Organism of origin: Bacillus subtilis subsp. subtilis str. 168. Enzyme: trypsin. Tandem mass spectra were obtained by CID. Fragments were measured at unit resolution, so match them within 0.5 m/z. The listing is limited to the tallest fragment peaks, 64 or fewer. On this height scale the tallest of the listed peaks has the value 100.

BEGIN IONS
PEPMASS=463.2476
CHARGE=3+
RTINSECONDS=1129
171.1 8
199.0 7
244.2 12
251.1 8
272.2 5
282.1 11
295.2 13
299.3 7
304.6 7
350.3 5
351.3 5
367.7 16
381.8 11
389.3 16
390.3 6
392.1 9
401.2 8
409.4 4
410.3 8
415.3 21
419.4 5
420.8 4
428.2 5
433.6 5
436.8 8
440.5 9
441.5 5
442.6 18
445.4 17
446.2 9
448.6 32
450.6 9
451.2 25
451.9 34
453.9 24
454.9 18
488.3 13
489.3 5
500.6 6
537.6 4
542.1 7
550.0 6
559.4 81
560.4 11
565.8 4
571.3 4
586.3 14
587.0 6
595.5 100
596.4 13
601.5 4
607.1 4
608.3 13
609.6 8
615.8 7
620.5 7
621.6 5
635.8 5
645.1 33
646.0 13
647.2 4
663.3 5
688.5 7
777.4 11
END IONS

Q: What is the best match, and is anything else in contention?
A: VVKEDEEAVLEK
How sure: 99%
Alternatives: -

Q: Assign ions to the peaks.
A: 171.1 a2, 199.0 b2, 299.3 a3, 389.3 y3, 390.3 y3 iso1, 409.4 y7(2+), 415.3 b7(2+), 450.6 b8(2+), 488.3 y4, 489.3 y4 iso1, 559.4 y5, 560.4 y5 iso1, 571.3 b5, 595.5 y10(2+), 645.1 y11(2+), 688.5 y6

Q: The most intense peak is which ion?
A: Peak at m/z 595.5, assigned y10(2+): the last 10 residues (KEDEEAVLEK), charge 2+.

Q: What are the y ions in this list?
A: y3, y4, y5, y6, y7, y10 and y11.

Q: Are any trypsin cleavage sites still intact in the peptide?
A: After K3; 1 in total.